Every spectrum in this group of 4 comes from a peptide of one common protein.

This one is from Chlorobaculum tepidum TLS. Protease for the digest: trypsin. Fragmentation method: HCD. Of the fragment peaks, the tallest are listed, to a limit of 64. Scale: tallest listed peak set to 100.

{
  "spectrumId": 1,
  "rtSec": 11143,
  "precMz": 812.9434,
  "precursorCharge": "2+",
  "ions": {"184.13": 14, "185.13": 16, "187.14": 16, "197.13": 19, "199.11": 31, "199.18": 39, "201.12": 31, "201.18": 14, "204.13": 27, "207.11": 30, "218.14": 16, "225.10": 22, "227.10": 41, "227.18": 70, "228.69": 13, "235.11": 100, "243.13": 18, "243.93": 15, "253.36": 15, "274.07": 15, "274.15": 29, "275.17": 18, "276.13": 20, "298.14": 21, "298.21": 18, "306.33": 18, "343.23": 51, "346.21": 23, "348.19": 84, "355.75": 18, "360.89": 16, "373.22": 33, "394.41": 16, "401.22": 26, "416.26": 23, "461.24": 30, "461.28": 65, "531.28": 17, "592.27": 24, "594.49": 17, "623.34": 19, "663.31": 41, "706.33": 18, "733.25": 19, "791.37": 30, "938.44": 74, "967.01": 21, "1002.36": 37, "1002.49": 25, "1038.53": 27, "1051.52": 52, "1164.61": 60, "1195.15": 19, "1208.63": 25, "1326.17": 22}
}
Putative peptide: YAILLIFQAMDAAGK (high)
Fragment assignments: b2 235.11, b3 348.19, y9 938.44, internal-IL 227.18, b4 461.28, y11 1164.61, y10 1051.52, y7 663.31, internal-IL-28 199.18, y8 791.37, a2 207.11, y5 461.24, y2 204.13, y6 592.27, y4 346.21, internal-FQ 276.13, y3 275.17, internal-AIL 298.21, internal-AI 185.13

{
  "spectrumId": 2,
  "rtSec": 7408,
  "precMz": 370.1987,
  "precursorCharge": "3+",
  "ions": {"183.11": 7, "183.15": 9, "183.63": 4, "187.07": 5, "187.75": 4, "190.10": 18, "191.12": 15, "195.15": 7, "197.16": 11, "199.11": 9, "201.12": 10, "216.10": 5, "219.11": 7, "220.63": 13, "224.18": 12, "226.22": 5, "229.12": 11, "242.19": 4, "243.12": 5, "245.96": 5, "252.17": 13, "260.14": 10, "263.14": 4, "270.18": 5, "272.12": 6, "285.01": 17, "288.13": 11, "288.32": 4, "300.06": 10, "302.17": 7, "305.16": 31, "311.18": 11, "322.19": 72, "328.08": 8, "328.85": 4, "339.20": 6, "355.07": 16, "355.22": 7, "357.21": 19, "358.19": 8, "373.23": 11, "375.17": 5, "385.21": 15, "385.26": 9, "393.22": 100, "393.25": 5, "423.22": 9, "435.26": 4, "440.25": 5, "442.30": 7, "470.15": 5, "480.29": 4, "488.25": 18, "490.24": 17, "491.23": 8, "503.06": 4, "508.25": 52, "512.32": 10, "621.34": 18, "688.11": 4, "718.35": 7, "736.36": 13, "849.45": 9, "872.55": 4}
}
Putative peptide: MKLDLDAFR (high)
Fragment assignments: y3 393.22, y2 322.19, y4 508.25, y2-17 305.16, internal-KLD 357.21, b4 488.25, y5 621.34, y4-18 490.24, internal-AF-28 191.12, y6 736.36, internal-LD 229.12, b3 373.23, b2 260.14, internal-LD-28 201.12, y7 849.45, y4-17 491.23, b3-18 355.22, y6-18 718.35, y5-18(2+) 302.17, internal-AF 219.11, b2-17 243.12, internal-DA 187.07, internal-KL 242.19

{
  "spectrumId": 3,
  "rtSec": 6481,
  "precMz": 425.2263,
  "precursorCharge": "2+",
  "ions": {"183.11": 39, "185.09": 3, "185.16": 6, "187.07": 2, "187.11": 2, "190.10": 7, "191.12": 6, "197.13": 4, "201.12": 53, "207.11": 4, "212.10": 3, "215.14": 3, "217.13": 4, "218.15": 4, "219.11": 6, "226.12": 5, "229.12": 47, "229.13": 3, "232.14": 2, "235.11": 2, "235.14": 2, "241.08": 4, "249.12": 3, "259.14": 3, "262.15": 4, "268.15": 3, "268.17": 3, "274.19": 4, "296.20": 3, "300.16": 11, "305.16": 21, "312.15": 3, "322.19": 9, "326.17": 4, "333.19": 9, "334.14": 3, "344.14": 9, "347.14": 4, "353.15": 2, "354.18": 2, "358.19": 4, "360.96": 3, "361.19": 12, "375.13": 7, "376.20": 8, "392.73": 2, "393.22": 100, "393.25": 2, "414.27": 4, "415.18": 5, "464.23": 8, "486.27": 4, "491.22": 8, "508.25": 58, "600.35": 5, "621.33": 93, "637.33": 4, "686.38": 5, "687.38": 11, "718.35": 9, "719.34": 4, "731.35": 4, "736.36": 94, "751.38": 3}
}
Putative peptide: LDLDAFR (high)
Fragment assignments: y3 393.22, y6 736.36, y5 621.33, y4 508.25, a2 201.12, b2 229.12, y2-17 305.16, internal-LDA 300.16, internal-DLD 344.14, y2 322.19, y6-18 718.35, y3-17 376.20, y4-17 491.22, internal-AF 219.11, internal-AF-28 191.12, internal-DLDA 415.18, y6-17 719.34, internal-DAF 334.14, internal-DA 187.07

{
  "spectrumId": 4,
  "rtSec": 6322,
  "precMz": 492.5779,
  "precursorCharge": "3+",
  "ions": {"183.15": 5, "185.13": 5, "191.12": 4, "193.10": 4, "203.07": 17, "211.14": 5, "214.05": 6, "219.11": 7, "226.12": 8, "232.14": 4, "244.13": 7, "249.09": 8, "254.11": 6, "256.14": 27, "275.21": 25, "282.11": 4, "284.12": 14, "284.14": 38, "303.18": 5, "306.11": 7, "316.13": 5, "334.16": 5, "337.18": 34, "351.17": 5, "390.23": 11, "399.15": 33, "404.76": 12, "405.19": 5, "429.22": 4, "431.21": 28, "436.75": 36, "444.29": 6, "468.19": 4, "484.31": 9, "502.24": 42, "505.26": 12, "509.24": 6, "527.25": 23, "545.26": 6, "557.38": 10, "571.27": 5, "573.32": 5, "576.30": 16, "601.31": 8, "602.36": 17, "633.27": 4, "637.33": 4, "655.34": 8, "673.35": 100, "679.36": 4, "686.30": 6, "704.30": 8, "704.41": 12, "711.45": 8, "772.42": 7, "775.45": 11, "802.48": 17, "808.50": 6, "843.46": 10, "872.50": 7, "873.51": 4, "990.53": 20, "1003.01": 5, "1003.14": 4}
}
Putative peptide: DSPWFAVPADDKK (high)
Fragment assignments: y6 673.35, internal-PWFA 502.24, y6(2+) 337.18, internal-PADD 399.15, internal-PWF 431.21, y2 275.21, internal-PADDK 527.25, y9 990.53, b2 203.07, y5 576.30, internal-PAD 284.12, y4 505.26, y3 390.23, y8 843.46, y6-18 655.34, internal-PWFAV 601.31, b6 704.30, y4-18(2+) 244.13, y7 772.42, b6-18 686.30, internal-WFA 405.19, y11(2+) 637.33, b5 633.27, b3-18 282.11, b4-18 468.19

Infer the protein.
Polyphosphate kinase-2-related domain-containing protein (CT1082, Q8KDG8).

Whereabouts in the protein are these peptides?
MKLDLDAFR (1-9), LDLDAFR (3-9), YAILLIFQAMDAAGK (59-73), DSPWFAVPADDKK (236-248).

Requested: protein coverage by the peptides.
37 of the 294 residues, or 13%.